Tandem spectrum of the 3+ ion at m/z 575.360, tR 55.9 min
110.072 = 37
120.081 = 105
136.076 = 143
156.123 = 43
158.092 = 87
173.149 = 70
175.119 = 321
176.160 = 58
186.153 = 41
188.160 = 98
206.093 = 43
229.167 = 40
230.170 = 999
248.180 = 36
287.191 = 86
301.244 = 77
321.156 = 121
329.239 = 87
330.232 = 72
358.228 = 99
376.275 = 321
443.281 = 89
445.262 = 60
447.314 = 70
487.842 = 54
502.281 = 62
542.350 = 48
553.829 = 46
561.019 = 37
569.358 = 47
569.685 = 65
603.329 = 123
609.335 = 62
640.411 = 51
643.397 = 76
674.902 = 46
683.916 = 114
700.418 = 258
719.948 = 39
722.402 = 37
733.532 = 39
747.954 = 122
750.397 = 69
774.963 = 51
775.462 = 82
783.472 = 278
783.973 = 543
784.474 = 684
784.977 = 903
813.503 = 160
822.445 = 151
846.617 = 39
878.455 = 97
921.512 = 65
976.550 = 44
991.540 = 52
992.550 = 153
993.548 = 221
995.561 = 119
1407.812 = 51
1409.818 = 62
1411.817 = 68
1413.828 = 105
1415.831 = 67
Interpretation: (tmt)-GASGTFQLK(tmt)K(tmt) (99%)
Formula: C70[13C]12H137N16[15N]3O20 | Explained intensity: 29% | Bond coverage: 9 of 9 | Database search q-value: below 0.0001 | Observed mass: 1723.058 Da | Order taken from the database: none
What each peak is:
110.072 = 37 [?]
120.081 = 105 [immonium F]
136.076 = 143 [?]
156.123 = 43 [?]
158.092 = 87 [?]
173.149 = 70 [?]
175.119 = 321 [?]
176.160 = 58 [?]
186.153 = 41 [?]
188.160 = 98 [?]
206.093 = 43 [?]
229.167 = 40 [?]
230.170 = 999 [cleaved tag]
248.180 = 36 [?]
287.191 = 86 [b1]
301.244 = 77 [?]
321.156 = 121 [?]
329.239 = 87 [?]
330.232 = 72 [a2]
358.228 = 99 [b2]
376.275 = 321 [y1]
443.281 = 89 [?]
445.262 = 60 [b3]
447.314 = 70 [?]
487.842 = 54 [y4++]
502.281 = 62 [b4]
542.350 = 48 [?]
553.829 = 46 [?]
561.019 = 37 [?]
569.358 = 47 [precursor-H2O+++]
569.685 = 65 [precursor-NH3+++]
603.329 = 123 [b5]
609.335 = 62 [?]
640.411 = 51 [y7++]
643.397 = 76 [?]
674.902 = 46 [b9++]
683.916 = 114 [?]
700.418 = 258 [?]
719.948 = 39 [?]
722.402 = 37 [a6]
733.532 = 39 [y2]
747.954 = 122 [?]
750.397 = 69 [b6]
774.963 = 51 [?]
775.462 = 82 [?]
783.472 = 278 [?]
783.973 = 543 [?]
784.474 = 684 [?]
784.977 = 903 [?]
813.503 = 160 [?]
822.445 = 151 [?]
846.617 = 39 [y3]
878.455 = 97 [b7]
921.512 = 65 [?]
976.550 = 44 [?]
991.540 = 52 [b8]
992.550 = 153 [?]
993.548 = 221 [?]
995.561 = 119 [?]
1407.812 = 51 [?]
1409.818 = 62 [?]
1411.817 = 68 [?]
1413.828 = 105 [?]
1415.831 = 67 [?]

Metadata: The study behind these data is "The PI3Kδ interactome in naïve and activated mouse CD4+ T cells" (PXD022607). Origin (species): Mus musculus. Conditions of this sample: material: CD4+ T cell blasts; extract: streptavidin affinity purification; mixed: p110δ-AviTag vs control pull-down, unstimulated vs TCR-stimulated. Peptides were produced with trypsin as the protease. The instrument was Q Exactive Plus, and the fragmentation method was HCD.